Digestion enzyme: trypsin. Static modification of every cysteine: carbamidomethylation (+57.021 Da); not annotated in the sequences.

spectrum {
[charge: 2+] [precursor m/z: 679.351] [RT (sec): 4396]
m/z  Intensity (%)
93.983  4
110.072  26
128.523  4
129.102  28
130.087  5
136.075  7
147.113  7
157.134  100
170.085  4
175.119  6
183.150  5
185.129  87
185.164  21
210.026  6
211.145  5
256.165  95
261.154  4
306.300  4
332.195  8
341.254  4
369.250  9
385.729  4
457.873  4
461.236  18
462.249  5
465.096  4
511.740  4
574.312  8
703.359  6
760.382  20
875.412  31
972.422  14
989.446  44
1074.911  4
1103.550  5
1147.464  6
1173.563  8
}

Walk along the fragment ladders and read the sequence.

Precursor at m/z 679.351 and 2+, hence neutral mass 1356.687 Da.

Starting from water plus a proton (19.018), the y series reads from the C-terminus:
y1 147.113: +128.095 = K
y2 261.154: +114.041 = N
y3 332.195: +71.041 = A
y4 461.236: +129.041 = E
y5 574.312: +113.076 = L/I
y6 703.359: +129.047 = E
y7 760.382: +57.023 = G
y8 875.412: +115.030 = maybe D
y9 989.446: +114.034 = N
y11 1173.563: +184.117 = maybe A + L/I; order not shown
Step from the final y ion to the whole peptide (MH+): 184.13 = maybe A + L/I; order not shown

b ladder, starting at 1.007 for a proton, read from the N-terminus:
b2 185.129: +184.122 = maybe A + L/I; order not shown
b3 256.165: +71.036 = A
b4 369.250: +113.085 = L/I

These singly charged ions give only part of the sequence: [gap 184.122]ALN[gap 115.030]GELEANK. Leu and Ile weigh the same, so both are written L.

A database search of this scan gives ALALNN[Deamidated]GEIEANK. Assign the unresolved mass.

AL weighs 184.121, for the gap of 184.122.
N[Deamidated] weighs 115.027, for the gap of 115.030.
Whole peptide: calculated 1356.689 Da, measured 1356.687.

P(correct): 0.99
Peaks accounted for:
157.134	a2
256.165	b3
185.129	b2
989.446	y9
875.412	y8
129.102	y1-H2O
760.382	y7
461.236	y4
972.422	y9-NH3
369.250	b4
574.312	y5
1173.563	y11
332.195	y3
147.113	y1
703.359	y6
130.087	y1-NH3
261.154	y2
341.254	a4